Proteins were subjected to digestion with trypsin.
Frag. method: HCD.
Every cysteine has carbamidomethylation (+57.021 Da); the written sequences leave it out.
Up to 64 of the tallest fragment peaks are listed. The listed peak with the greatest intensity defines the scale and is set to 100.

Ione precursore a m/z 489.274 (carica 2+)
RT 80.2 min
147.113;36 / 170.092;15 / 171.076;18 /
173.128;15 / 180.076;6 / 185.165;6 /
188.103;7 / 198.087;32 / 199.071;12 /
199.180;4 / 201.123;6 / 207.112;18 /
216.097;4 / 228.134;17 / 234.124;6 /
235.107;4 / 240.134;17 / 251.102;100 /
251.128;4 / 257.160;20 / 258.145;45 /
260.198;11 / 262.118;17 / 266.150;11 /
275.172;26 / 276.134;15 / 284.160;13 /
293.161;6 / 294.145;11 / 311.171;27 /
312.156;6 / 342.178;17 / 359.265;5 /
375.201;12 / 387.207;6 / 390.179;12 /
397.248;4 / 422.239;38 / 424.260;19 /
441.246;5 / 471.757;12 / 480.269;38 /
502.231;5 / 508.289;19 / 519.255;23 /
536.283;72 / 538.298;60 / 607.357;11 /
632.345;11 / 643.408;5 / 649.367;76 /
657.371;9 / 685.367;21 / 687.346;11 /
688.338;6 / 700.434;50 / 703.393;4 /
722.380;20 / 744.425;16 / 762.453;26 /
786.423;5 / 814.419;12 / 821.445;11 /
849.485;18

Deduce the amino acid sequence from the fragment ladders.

With m/z 489.274 and charge 2+, the precursor has a neutral mass of 976.533 Da.

For the y series, read from the C-terminus and start from water plus a proton (19.018):
y1 147.113: +128.095 = K
y2 275.172: +128.059 = Q
y3 422.239: +147.067 = F
y4 536.283: +114.044 = N
y5 649.367: +113.084 = L/I
y6 762.453: +113.086 = L/I
y7 849.485: +87.032 = S
Delta mass, final y ion to intact peptide (MH+): 128.06 = Q

Peptide matched to the spectrum: QSILNFQK, computed mass 976.534 Da. Note that the steps do not separate L from I.

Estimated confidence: very strong, 99%
Fragment matches: 147.113 is y1; 173.128 is internal SI-CO; 188.103 is a2; 198.087 is b2-H2O; 199.071 is b2-NH3; 201.123 is internal SI; 216.097 is b2; 228.134 is internal LN; 234.124 is internal NF-CO; 257.160 is y2-H2O; 258.145 is y2-NH3; 262.118 is internal NF; 275.172 is y2; 276.134 is internal FQ; 311.171 is b3-H2O; 312.156 is b3-NH3; 375.201 is internal LNF; 390.179 is internal NFQ; 422.239 is y3; 424.260 is b4-H2O; 480.269 is parent-H2O²⁺; 519.255 is y4-NH3; 536.283 is y4; 538.298 is b5-H2O; 632.345 is y5-NH3; 649.367 is y5; 685.367 is b6-H2O; 762.453 is y6; 814.419 is b7-NH3; 849.485 is y7